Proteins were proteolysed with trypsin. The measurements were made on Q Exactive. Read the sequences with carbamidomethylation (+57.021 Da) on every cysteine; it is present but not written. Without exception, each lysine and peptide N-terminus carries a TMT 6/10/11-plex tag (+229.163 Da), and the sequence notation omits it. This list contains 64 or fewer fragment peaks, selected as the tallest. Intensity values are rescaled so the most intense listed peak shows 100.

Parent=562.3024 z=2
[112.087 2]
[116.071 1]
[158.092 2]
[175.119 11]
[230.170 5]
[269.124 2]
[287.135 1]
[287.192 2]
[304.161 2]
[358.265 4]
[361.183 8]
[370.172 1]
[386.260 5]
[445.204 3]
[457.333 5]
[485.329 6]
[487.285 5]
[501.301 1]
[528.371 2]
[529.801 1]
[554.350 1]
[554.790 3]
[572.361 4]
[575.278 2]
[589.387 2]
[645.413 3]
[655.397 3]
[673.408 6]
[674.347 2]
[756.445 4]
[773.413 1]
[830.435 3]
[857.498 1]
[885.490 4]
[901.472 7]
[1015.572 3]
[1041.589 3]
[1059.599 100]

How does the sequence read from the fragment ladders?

Precursor at m/z 562.3024 and 2+, hence neutral mass 1122.590 Da.

b series, read from the N-terminus, beginning at a proton (1.007):
b1 287.192: +286.185 = G with the terminal +229.16
b2 386.260: +99.068 = V
b3 485.329: +99.069 = V
b4 572.361: +87.032 = S
b5 673.408: +101.047 = T
From the last b ion to the whole peptide (MH+ - H2O): 432.18 = an unresolved gap

From these steps alone: GVVST[432.18 Da].

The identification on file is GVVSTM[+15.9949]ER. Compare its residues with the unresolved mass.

M[+15.9949]ER weighs 432.179, for the gap of 432.18.
Whole peptide: calculated 1122.591 Da, measured 1122.590.

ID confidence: 0.99
Ion assignments: 112.087 = immonium R-NH3 | 158.092 = y1-NH3 | 175.119 = y1 | 230.170 = intact tag | 287.135 = y2-NH3 | 287.192 = b1 | 304.161 = y2 | 358.265 = a2 | 386.260 = b2 | 457.333 = a3 | 485.329 = b3 | 554.350 = b4-H2O | 572.361 = b4 | 575.278 = y5-CH4SO | 645.413 = a5 | 655.397 = b5-H2O | 673.408 = b5 | 674.347 = y6-CH4SO | 756.445 = b6-CH4SO | 773.413 = y7-CH4SO | 885.490 = b7-CH4SO